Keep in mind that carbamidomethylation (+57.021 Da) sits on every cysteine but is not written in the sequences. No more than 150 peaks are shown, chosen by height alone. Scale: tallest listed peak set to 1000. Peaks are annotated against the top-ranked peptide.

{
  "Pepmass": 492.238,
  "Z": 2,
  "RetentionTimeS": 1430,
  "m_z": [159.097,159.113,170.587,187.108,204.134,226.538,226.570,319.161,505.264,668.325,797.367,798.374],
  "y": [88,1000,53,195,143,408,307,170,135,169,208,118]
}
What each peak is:
- 204.134: y2+ +GK
- 319.161: y3+ +D
- 505.264: y5+ +SV
- 668.325: y6+ +Y
- 797.367: y7+ +E
- 187.108: b2+ +SV
- 159.113: a2+
- 798.374: y7+ iso1
Best candidate: SVEYSVDGK
Confidence: 0.99
Formula: C42H66N10O17; Calculated mass: 982.4607 Da; Protein: CBM20 domain-containing protein (Ferpe_1782, H9UE92); Stretches of unproven order: S1-V2, S5-V6, G8-K9

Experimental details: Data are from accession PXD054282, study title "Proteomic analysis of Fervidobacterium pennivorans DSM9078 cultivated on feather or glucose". Sample: Fervidobacterium pennivorans DSM 9078. Conditions of this sample: strain: DSM 9078; genome: CP003260. Digestion of the proteins employed trypsin. Instrument used: Orbitrap Exploris 480.